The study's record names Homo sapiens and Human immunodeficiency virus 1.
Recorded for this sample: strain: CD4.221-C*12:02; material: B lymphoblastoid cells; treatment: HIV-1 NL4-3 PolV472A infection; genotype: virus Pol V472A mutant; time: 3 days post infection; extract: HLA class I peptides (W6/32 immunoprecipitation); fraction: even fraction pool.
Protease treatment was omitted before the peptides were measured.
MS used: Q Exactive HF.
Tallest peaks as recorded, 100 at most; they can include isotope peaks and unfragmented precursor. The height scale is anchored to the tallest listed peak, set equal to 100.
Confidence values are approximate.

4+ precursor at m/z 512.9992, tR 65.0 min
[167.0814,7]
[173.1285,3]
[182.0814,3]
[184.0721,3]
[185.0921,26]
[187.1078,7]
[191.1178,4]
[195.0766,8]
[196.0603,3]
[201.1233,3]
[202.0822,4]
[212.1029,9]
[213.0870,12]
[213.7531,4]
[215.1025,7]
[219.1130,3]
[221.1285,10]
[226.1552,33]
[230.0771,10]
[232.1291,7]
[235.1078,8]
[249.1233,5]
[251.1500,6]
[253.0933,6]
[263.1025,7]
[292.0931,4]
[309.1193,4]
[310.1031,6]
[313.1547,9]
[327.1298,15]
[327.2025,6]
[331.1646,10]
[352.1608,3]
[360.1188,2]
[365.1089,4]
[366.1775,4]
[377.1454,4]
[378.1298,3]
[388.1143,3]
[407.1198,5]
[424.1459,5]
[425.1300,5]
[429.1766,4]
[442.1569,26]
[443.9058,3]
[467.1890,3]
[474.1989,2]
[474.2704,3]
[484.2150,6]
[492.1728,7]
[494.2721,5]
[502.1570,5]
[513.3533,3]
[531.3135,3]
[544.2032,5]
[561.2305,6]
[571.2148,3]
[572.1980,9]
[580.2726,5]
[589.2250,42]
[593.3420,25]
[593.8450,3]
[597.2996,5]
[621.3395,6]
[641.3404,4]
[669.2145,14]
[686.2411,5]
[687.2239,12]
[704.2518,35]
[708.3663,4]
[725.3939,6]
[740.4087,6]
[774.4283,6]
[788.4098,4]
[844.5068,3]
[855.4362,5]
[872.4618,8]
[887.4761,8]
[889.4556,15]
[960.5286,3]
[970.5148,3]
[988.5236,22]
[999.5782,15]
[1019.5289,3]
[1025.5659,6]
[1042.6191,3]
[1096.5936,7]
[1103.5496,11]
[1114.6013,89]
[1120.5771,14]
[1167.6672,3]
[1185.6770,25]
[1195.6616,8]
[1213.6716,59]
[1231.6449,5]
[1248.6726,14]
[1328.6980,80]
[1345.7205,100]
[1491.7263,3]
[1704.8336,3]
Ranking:
  DPNDFDPKTFFKLHDVN, very high
Mods: none
Calculated monoisotopic mass: 2047.9640 Da
Share of listed intensity explained: 60%
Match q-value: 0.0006
Protein match: Nucleobindin-2 (NUCB2, P80303)
Stretches of unproven order: D1-P2, H14-D15, V16-N17
Explained peaks:
- 185.0921: a2
- 195.0766: b2-18
- 202.0822: int. ND-28
- 212.1029: int. PN
- 213.0870: b2
- 215.1025: y2-17
- 221.1285: int. TF-28
- 226.1552: int. PK
- 230.0771: int. ND
- 232.1291: y2
- 235.1078: int. DF-28
- 249.1233: int. TF
- 251.1500: int. LH
- 253.0933: int. HD
- 263.1025: int. DF
- 309.1193: b3-18
- 310.1031: b3-17
- 327.1298: b3
- 327.2025: int. PKT
- 352.1608: int. HDV
- 366.1775: int. LHD
- 377.1454: int. NDF
- 378.1298: int. DFD
- 424.1459: b4-18
- 425.1300: b4-17
- 442.1569: b4
- 467.1890: y4-17
- 474.1989: int. PNDF
- 474.2704: int. PKTF
- 484.2150: y4
- 492.1728: int. NDFD
- 494.2721: int. KLHD
- 561.2305: a5
- 571.2148: b5-18
- 572.1980: b5-17
- 580.2726: y5-17
- 589.2250: b5
- 597.2996: y5
- 621.3395: int. PKTFF
- 686.2411: b6-18
- 687.2239: b6-17
- 704.2518: b6
- 708.3663: y6-17
- 725.3939: y6
- 855.4362: y7-17
- 872.4618: y7
- 1019.5289: y8
- 1103.5496: y9-17
- 1120.5771: y9
- 1231.6449: y10-17
- 1248.6726: y10
- 1328.6980: y11-17
- 1345.7205: y11
- 1704.8336: y14-18